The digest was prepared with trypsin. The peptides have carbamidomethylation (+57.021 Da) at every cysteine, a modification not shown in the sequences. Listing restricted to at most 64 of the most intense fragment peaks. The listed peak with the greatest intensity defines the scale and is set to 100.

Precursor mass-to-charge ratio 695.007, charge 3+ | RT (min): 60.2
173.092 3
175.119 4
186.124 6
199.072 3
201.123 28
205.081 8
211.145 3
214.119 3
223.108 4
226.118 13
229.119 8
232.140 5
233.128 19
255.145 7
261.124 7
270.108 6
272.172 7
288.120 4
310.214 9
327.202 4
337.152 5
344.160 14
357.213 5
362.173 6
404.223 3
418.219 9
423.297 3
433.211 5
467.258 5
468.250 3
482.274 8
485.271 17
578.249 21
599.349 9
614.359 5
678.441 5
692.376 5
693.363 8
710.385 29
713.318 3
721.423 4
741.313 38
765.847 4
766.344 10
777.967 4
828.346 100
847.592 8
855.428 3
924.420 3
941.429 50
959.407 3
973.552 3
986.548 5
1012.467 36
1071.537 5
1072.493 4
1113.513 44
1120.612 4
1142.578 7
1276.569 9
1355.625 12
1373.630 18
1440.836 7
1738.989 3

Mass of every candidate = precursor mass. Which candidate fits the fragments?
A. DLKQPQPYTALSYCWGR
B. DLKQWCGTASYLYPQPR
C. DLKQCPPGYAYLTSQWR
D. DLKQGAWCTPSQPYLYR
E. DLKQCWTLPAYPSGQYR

A, i.e. DLKQPQPYTALSYCWGR. Tally of matched b and y ions: 18 for A, 5 for B, 4 for C, 4 for D and 5 for E.

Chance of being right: 99%
Peak assignments: int. TA 173.092; y1 175.119; a2 201.123; int. QP 226.118; b2 229.119; y2 232.140; int. PY-CO 233.128; int. PY 261.124; int. PYT-H2O 344.160; b3 357.213; int. PYT 362.173; b7++ 404.223; y3 418.219; b4-H2O 467.258; int. KQPQ 482.274; b4 485.271; y4 578.249; b6-H2O 692.376; b6 710.385; y5 741.313; y6 828.346; y7 941.429; y8 1012.467; b9 1071.537; y9 1113.513; b10 1142.578; y10 1276.569; y11-H2O 1355.625; y11 1373.630